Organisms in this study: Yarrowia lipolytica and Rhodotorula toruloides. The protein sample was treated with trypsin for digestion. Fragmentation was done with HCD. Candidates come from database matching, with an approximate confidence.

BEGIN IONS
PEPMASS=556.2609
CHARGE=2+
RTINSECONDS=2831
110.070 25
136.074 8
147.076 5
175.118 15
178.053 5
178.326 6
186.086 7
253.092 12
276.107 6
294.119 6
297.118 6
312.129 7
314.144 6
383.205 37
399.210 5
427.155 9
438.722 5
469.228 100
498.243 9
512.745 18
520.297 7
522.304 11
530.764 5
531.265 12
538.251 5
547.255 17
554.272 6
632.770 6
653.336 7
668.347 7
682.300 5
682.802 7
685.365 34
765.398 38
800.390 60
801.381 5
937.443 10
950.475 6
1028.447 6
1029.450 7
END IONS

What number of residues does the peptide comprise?
Number of residues: 9.

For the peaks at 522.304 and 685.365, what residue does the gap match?
The observed gap, 163.061, agrees with the residue mass of tyrosine (Y), 163.063.

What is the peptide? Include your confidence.
SSHDYTVFR (near certain)

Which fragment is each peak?
110.07 = immonium H, 136.07 = immonium Y, 147.08 = a2, 175.12 = y1, 253.09 = HD internal, 294.12 = b3-H2O, 312.13 = b3, 427.16 = b4, 469.23 = y7++, 512.75 = y8++, 522.30 = y4, 547.26 = prec-H2O++, 685.37 = y5, 800.39 = y6, 937.44 = y7